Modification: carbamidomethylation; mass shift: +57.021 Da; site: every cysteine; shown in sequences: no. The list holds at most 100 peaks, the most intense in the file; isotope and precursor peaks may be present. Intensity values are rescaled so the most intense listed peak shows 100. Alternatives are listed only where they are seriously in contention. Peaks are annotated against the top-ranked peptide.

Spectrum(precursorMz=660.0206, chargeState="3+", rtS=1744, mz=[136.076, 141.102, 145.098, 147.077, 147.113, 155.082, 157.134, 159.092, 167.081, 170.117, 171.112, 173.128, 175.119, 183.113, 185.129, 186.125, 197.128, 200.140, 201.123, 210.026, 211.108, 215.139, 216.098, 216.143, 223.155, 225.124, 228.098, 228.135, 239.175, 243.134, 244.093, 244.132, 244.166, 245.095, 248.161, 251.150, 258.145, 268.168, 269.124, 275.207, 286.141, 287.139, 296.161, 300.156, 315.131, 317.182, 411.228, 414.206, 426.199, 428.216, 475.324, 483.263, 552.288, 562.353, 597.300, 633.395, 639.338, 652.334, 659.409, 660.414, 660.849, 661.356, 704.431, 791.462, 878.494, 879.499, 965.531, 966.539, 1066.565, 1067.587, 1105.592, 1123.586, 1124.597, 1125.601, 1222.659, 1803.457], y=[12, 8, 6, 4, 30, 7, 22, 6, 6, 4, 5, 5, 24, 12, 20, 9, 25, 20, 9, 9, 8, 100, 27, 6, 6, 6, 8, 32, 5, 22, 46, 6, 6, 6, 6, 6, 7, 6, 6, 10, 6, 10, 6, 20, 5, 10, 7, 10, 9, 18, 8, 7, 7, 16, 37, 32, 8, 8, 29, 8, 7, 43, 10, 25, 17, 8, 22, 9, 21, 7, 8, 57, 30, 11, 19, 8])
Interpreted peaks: 147.113 -> y(1)+ +K; 275.207 -> y(2)+ +K; 475.324 -> y(4)+ +SL; 562.353 -> y(5)+ +S; 633.395 -> y(6)+ +A; 704.431 -> y(7)+ +A; 791.462 -> y(8)+ +S; 878.494 -> y(9)+ +S; 965.531 -> y(10)+ +S; 483.263 -> y(10)++; 1066.565 -> y(11)+ +T; 1123.586 -> y(12)+ +G; 1222.659 -> y(13)+ +V; 243.134 -> b(2)+ +EL; 1105.592 -> y(12)-H2O+; 225.124 -> b(2)-H2O+; 296.161 -> b(3)-H2O+; 215.139 -> a(2)+; 157.134 -> int LA-CO; 173.128 -> int SL-CO; 183.113 -> int SL-H2O; 185.129 -> int LA; 200.140 -> int NL-CO; 201.123 -> int SL; 216.098 -> int TN; 228.135 -> int NL; 258.145 -> int VGT; 216.143 -> a(2)+ M+1; 879.499 -> y(9)+ M+1; 966.539 -> y(10)+ M+1; 1124.597 -> y(12)+ M+1; 1125.601 -> y(12)+ M+2
Candidate peptides: {"ELATNLNVGTSSSAASSLKK": "very strong, 99%"}
Modified residues: none
Calculated mass: 1977.0378 Da
Bonds covered: 13 of 19

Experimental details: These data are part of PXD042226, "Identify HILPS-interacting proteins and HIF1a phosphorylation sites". The sample derives from Homo sapiens. Protease: trypsin. These are HCD spectra acquired on Q Exactive.